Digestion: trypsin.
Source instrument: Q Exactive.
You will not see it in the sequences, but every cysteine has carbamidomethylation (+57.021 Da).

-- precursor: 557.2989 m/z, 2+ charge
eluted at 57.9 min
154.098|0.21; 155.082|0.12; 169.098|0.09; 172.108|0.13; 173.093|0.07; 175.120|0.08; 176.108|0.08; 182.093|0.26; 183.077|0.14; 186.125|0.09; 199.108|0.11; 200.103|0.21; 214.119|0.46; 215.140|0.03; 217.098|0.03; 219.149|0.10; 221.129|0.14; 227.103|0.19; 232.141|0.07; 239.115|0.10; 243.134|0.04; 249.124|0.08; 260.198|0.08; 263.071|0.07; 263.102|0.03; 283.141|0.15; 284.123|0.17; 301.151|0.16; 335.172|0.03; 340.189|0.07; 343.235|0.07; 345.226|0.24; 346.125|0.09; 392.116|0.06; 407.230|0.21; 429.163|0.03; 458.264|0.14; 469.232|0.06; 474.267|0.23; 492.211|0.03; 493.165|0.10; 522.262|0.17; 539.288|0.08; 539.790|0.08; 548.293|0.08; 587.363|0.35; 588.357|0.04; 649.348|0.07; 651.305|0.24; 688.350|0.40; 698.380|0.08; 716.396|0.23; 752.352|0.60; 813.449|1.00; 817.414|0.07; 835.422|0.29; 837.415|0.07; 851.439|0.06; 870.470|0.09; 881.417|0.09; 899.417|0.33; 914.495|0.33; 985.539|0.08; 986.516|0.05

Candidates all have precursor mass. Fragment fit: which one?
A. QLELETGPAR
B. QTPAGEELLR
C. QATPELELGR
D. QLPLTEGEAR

Candidate C.

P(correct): 99%
Labelled peaks:
internal AT-H2O	155.082
a2	172.108
internal AT	173.093
y1	175.120
b2-H2O	182.093
b2-NH3	183.077
internal TP	199.108
b2	200.103
internal EL-CO	215.140
internal PE	227.103
y2	232.141
internal EL	243.134
b3-H2O	283.141
b3-NH3	284.123
b3	301.151
internal PEL	340.189
y3	345.226
y7 2+	407.230
internal PELE	469.232
y4	474.267
precursor-H2O 2+	548.293
y5	587.363
y6-H2O	698.380
y6	716.396
b7-NH3	752.352
y7	813.449
y8	914.495
y9	985.539